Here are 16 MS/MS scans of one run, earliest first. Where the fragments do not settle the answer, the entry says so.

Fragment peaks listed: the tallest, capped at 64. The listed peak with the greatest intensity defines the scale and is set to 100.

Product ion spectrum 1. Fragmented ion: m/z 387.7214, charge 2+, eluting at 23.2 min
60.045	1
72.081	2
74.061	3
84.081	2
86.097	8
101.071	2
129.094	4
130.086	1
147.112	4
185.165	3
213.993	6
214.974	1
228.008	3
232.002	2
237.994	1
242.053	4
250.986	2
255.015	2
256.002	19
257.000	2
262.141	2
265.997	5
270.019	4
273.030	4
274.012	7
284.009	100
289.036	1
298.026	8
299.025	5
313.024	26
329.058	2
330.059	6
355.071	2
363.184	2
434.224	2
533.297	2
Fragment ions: 147.112 y1 +K | 262.141 y2 +D | 363.184 y3 +T | 434.224 y4 +A | 533.297 y5 +V | 130.086 y1-NH3 | 101.071 a2 | 72.081 imm V | 74.061 imm T | 84.081 imm K-NH3 | 86.097 imm L/I
Candidate: GALVATDK
Confidence in the match: high
Could also be: none close
Bond coverage: 5 of 7; Protein match: Leucine--tRNA ligase (leuS, Q04MJ2)

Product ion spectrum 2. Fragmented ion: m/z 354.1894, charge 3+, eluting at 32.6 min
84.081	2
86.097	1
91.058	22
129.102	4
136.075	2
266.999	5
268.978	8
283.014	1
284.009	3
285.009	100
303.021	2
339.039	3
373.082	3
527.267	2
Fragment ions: 527.267 y5 | 84.081 imm K-NH3 | 86.097 imm L/I | 136.075 imm Y
Candidate: LKYESGAHR
Confidence in the match: low
Could also be: none close

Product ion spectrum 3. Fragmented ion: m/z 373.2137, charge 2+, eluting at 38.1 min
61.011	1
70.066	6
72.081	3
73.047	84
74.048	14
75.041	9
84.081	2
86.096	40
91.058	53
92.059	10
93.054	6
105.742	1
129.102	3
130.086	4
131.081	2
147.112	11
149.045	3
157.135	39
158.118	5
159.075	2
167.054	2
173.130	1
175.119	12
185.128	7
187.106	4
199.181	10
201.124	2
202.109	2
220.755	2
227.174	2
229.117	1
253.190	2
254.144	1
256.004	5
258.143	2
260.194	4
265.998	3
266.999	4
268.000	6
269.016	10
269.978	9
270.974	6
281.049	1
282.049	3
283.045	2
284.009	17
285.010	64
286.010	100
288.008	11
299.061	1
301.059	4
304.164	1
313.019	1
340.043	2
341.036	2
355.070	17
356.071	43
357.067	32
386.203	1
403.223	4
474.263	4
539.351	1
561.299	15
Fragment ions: 175.119 y1 +R | 304.164 y2 +E | 403.223 y3 +V | 474.263 y4 +A | 561.299 y5 +S | 185.128 b2 +AL | 386.203 y3-NH3 | 157.135 a2 | 72.081 imm V | 86.096 imm L/I
Candidate: ALSAVER
Confidence in the match: very high
Could also be: none close
Bond coverage: 5 of 6; Protein match: NADP-dependent glyceraldehyde-3-phosphate dehydrogenase (gapN, A0A0H2UQ00)

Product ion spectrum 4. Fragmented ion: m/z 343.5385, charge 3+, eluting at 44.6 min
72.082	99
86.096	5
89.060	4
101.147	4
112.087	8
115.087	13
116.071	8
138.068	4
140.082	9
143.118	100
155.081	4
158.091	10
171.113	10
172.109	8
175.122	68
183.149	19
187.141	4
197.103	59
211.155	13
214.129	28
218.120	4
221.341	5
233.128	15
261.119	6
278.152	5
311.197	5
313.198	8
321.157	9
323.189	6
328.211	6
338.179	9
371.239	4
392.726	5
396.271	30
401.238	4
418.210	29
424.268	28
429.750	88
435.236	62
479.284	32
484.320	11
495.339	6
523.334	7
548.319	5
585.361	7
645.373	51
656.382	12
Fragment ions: 175.122 y1 +R | 338.179 y2 +Y | 435.236 y3 +P | 218.120 y3 2+ | 548.319 y4 +I | 645.373 y5 +P | 323.189 y5 2+ | 401.238 y6 2+ +R | 429.750 y7 2+ +G | 479.284 y8 2+ +V | 171.113 b2 +AV | 158.091 y1-NH3 | 321.157 y2-NH3 | 418.210 y3-NH3 | 392.726 y6-NH3 2+ | 143.118 a2 | 214.129 internal GR | 313.198 internal VGR | 424.268 internal GRPI | 72.082 imm V | 86.096 imm L/I | 112.087 imm R-NH3
Candidate: AVGRPIPYR
Confidence in the match: very high
Could also be: none close
Bond coverage: 8 of 8; Protein match: UDP-glucose 4-epimerase (galE-1, A0A0H2UQY4)

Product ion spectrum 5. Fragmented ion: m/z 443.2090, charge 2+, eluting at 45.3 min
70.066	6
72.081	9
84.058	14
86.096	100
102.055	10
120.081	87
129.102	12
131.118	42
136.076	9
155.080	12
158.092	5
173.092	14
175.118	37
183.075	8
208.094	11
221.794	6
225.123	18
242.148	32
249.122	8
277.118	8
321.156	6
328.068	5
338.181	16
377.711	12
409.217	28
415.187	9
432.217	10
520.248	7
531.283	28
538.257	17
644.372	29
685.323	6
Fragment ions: 175.118 y1 +R | 338.181 y2 +Y | 409.217 y3 +A | 538.257 y4 +E | 685.323 y5 +F | 158.092 y1-NH3 | 321.156 y2-NH3 | 520.248 y4-H2O | 183.075 b2-H2O | 102.055 a1 | 173.092 a2 | 249.122 internal FE-CO | 277.118 internal FE | 120.081 imm F | 136.076 imm Y
Candidate: EAFEAYR
Confidence in the match: very high
Could also be: none close
Bond coverage: 5 of 6; Protein match: Alanine--tRNA ligase (alaS, Q04JW5)

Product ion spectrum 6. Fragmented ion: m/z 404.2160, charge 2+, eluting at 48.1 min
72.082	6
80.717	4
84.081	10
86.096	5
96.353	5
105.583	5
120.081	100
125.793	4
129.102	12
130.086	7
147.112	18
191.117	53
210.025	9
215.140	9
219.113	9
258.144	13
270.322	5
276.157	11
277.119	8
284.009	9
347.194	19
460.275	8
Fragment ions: 147.112 y1 +K | 276.157 y2 +E | 347.194 y3 +A | 460.275 y4 +I | 219.113 b2 +AF | 129.102 y1-H2O | 130.086 y1-NH3 | 258.144 y2-H2O | 191.117 a2 | 277.119 internal FE | 84.081 imm K-NH3 | 86.096 imm L/I | 120.081 imm F
Candidate: AFEIAEK
Confidence in the match: very high
Could also be: none close
Bond coverage: 5 of 6; Protein match: NADP-dependent glyceraldehyde-3-phosphate dehydrogenase (gapN, A0A0H2ZNN4)

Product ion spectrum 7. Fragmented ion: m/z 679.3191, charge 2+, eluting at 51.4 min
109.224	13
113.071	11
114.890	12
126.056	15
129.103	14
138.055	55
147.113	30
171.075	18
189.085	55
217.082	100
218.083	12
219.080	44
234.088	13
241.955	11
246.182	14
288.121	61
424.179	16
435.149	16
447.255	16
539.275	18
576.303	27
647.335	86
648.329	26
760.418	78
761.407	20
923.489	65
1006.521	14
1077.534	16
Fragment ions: 147.113 y1 +K | 246.182 y2 +V | 447.255 y4 +NS | 576.303 y5 +E | 647.335 y6 +A | 760.418 y7 +L | 923.489 y8 +Y | 217.082 b2 +SE | 288.121 b3 +A | 435.149 b4 +M[Oxidation] | 129.103 y1-H2O | 1006.521 y9-CH4SO | 189.085 a2 | 219.080 internal AM[Oxidation] | 218.083 b2 M+1
Candidate: SEAM[Oxidation]YLAENSVK
Confidence in the match: very high
Could also be: none close
Bond coverage: 9 of 11; Protein match: Oligopeptide-binding protein AmiA (amiA, P18791)

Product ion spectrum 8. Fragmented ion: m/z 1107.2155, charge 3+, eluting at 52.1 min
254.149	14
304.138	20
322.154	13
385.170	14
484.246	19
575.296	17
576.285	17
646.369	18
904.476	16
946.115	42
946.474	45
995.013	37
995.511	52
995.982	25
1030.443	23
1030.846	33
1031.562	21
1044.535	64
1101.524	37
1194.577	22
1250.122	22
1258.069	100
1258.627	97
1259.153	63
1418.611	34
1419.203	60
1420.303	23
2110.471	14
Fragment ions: 646.369 y13 2+ | 946.474 y19 2+ | 995.013 y20 2+ +P | 1044.535 y21 2+ +V | 385.170 b4 | 484.246 b5 +V | 1101.524 parent-NH3 3+ | 254.149 internal PGV | 575.296 internal PGVPSH | 995.511 y20 2+ M+1
Candidate: ETPGVPSHPSQDVPSSPAEESGSRPGPGPVRPK
Confidence in the match: low
Could also be: none close

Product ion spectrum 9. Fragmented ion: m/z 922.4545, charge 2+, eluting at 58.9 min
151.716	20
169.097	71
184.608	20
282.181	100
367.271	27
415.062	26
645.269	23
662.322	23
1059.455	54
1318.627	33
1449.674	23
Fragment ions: 662.322 y6 | 1318.627 y12 | 282.181 b3 +IPA
Candidate: IPAIMTASPYHQGTNDK
Confidence in the match: low
Could also be: none close

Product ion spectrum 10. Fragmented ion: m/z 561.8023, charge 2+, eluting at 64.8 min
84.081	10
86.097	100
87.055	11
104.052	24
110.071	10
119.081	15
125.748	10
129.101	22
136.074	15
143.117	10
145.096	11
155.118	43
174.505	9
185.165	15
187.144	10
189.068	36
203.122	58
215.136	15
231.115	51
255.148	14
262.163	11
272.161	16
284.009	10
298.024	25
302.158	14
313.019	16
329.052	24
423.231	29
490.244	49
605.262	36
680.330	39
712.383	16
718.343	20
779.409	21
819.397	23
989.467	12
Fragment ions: 423.231 y3 +TFR | 680.330 y6 +AAD | 779.409 y7 +V | 231.115 b2 +VM | 203.122 a2 | 86.097 imm L/I | 104.052 imm M
Candidate: VMLVAADTFR
Confidence in the match: high
Could also be: none close
Bond coverage: 4 of 9; Protein match: Signal recognition particle receptor FtsY (ftsY, A0A0H2ZPS0)

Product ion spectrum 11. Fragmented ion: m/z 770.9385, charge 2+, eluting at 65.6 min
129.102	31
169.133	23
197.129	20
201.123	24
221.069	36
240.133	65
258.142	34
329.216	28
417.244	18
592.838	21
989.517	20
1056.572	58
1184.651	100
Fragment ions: 1184.651 y10 | 592.838 y10 2+ | 201.123 b2 +IS | 258.142 b3 +G | 129.102 y1-H2O | 240.133 b3-H2O | 169.133 internal VP-CO | 197.129 internal VP
Candidate: ISGVPVVETLENRK
Confidence in the match: low
Could also be: none close

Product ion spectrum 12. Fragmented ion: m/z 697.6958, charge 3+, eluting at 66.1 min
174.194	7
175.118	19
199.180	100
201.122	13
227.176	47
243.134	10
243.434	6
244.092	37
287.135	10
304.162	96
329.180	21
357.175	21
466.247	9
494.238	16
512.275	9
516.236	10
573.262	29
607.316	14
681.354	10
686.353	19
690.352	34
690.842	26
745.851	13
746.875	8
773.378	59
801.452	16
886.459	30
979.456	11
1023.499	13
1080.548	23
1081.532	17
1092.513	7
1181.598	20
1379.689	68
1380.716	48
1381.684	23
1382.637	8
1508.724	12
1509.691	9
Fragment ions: 175.118 y1 +R | 304.162 y2 +E | 516.236 y4 +PD | 573.262 y5 +G | 287.135 y5 2+ | 686.353 y6 +L | 773.378 y7 +S | 886.459 y8 +I | 512.275 y9 2+ +H | 1080.548 y10 +G | 1181.598 y11 +T | 1379.689 y13 +PT | 690.352 y13 2+ | 1508.724 y14 +E | 227.176 b2 +IL | 681.354 y13-H2O 2+ | 745.851 y14-H2O 2+ | 199.180 a2 | 201.122 internal IS | 243.134 internal IE | 244.092 internal AGD | 357.175 internal LAGD | 494.238 internal PTTGH | 607.316 internal PTTGHI
Candidate: ILAGDIEPTTGHISLGPDER
Confidence in the match: very high
Could also be: none close
Bond coverage: 13 of 19; Protein match: ABC transporter, ATP-binding protein (SPD_2057, A0A0H2ZME2)

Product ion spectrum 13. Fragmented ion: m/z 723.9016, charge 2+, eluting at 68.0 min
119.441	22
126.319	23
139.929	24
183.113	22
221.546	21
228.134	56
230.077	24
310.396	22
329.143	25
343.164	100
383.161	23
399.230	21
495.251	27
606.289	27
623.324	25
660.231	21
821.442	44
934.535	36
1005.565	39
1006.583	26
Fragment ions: 495.251 y4 | 623.324 y5 +Q | 821.442 y7 +VV | 934.535 y8 +L | 1005.565 y9 +A | 228.134 b2 +LN | 343.164 b3 +D | 606.289 y5-NH3 | 230.077 internal ND | 329.143 internal NDV
Candidate: LNDVALVVQNAYK
Confidence in the match: very high
Could also be: none close
Bond coverage: 7 of 12; Protein match: Pneumococcal surface protein A (pspA, A0A0H2UMZ8)

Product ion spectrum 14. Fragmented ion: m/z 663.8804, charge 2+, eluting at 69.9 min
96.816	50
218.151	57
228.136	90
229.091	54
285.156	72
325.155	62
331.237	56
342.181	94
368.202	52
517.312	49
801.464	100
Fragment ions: 218.151 y2 +AK | 331.237 y3 +L | 517.312 y4 +W | 801.464 y7 +GQV | 228.136 b2 +IN | 342.181 b3 +N | 325.155 b3-NH3 | 285.156 internal GQV
Candidate: INNALGQVWLAK
Confidence in the match: very high
Could also be: none close
Bond coverage: 6 of 11; Protein match: Tryptophan synthase beta chain (trpB, Q04IY9)

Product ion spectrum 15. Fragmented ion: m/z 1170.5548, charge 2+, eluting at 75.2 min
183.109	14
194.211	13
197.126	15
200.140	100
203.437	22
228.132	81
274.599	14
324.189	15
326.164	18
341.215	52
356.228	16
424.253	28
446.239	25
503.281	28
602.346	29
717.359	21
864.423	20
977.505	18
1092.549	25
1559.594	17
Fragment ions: 503.281 y4 | 602.346 y5 +V | 864.423 y7 +M[Oxidation]D | 977.505 y8 +L | 228.132 b2 +NL | 341.215 b3 +L | 356.228 y3-H2O | 324.189 b3-NH3 | 424.253 b4-H2O | 200.140 a2
Candidate: NLLTEFNSNNTDLM[Oxidation]DVEQVK
Confidence in the match: high
Could also be: none close
Bond coverage: 6 of 19; Protein match: UDP-glucose 4-epimerase (cap4J, A0A0H2UNF8)

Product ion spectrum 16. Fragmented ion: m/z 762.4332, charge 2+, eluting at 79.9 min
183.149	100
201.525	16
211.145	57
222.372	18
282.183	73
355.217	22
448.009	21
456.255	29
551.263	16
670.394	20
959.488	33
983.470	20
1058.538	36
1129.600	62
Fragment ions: 456.255 y4 | 959.488 y8 | 1129.600 y10 +AV | 282.183 b3 +LAP
Candidate: LAPLAVENFLTHAK
Confidence in the match: high
Could also be: none close
Bond coverage: 4 of 13; Protein match: Peptidyl-prolyl cis-trans isomerase (SPD_0672, A0A0H2ZR80)

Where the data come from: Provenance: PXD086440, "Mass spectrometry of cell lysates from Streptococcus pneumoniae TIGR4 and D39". The study's record names Streptococcus pneumoniae TIGR4 and Streptococcus pneumoniae D39. Cleaved with trypsin. The instrument used was Q Exactive HF.